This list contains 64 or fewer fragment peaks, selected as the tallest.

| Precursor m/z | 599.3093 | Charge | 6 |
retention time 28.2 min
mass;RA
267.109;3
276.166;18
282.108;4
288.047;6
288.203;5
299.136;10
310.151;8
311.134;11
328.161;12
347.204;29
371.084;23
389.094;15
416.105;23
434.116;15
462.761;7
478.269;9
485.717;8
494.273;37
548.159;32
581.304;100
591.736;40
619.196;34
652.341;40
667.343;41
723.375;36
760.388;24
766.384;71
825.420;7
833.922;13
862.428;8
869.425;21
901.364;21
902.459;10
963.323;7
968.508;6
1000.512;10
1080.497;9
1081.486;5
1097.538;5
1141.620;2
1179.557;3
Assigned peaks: 462.76: y7 2+, 833.92: y14 2+, 902.46: y15 2+, 1000.51: y17 2+, 667.34: y17 3+, 723.38: y19 3+, 328.16: b3, 1097.54: b11, 825.42: y14-NH3 2+, 310.15: b3-H2O, 311.13: b3-NH3, 1080.50: b11-NH3, 1179.56: b12-NH3
Call: QAQPSSKPASDVVQPAPVHTQGQVNDENRRPPR
How sure: 0.60
Observed mass: 3589.812 Da

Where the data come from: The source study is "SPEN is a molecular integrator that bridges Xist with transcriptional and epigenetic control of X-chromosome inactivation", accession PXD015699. Taxonomy: Mus musculus. Recorded for this sample: material: nuclear extract; extract: GFP-trap immunoprecipitate. Protease for the digest: trypsin. Mass spectrometer: Q Exactive HF-X. Fragmentation method: HCD.